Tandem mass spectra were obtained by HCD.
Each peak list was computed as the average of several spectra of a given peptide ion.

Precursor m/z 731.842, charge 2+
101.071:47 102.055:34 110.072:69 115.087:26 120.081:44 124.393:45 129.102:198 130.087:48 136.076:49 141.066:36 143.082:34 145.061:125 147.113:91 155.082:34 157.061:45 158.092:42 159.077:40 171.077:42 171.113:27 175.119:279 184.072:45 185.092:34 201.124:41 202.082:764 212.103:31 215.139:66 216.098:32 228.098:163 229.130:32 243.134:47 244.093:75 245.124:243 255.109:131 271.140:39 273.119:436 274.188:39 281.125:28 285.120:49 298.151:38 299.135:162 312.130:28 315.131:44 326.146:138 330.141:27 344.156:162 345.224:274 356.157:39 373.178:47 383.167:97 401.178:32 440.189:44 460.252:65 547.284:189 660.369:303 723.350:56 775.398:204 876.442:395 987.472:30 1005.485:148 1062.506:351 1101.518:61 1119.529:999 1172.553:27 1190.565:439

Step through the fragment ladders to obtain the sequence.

The precursor's neutral mass is 1461.669 Da, given m/z 731.842 and charge 2+.

y ladder (C-terminus first), start = water + proton (19.018):
y1 175.119: +156.101 = R
y2 274.188: +99.069 = V
y3 345.224: +71.036 = A
y4 460.252: +115.028 = D
y5 547.284: +87.032 = S
y6 660.369: +113.085 = L/I
y7 775.398: +115.029 = D
y8 876.442: +101.044 = T
y9 1005.485: +129.043 = E
y10 1062.506: +57.021 = G
y11 1119.529: +57.023 = G
y12 1190.565: +71.036 = A
Mass difference, last y ion to MH+: 272.11 = an unread stretch

Reading the b ions from the N-terminus, with a proton (1.007) as the start:
b2 145.061: +144.054 = a gap (could be G + S, in either order)
b3 202.082: +57.021 = G
b4 273.119: +71.037 = A
b5 344.156: +71.037 = A
b6 401.178: +57.022 = G

Combined: [144.054]GAAGGETDLSDAVR. These steps give only the mass of each gap. Read L as L or I.

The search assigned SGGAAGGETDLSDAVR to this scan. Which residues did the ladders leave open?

SG accounts for the 144.054 gap (calc. 144.053).
Its calculated mass is 1461.670 Da, and the precursor gives 1461.669.

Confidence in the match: 99%
Matched peaks: {"imm E": 102.06, "int(AA-CO)": 115.09, "int(AA)": 143.08, "b2": 145.06, "y1-NH3": 158.09, "int(AV)": 171.11, "y1": 175.12, "b3-H2O": 184.07, "int(LS)": 201.12, "b3": 202.08, "int(GGE)": 244.09, "a4": 245.12, "b4-H2O": 255.11, "b4": 273.12, "y2": 274.19, "int(AGGE)": 315.13, "b5-H2O": 326.15, "b5": 344.16, "y3": 345.22, "a6": 373.18, "b6-H2O": 383.17, "b6": 401.18, "b7-H2O": 440.19, "y4": 460.25, "y5": 547.28, "y6": 660.37, "y7": 775.40, "y8": 876.44, "y9-H2O": 987.47, "y9": 1005.49, "y10": 1062.51, "y11-H2O": 1101.52, "y11": 1119.53, "y12-H2O": 1172.55, "y12": 1190.57}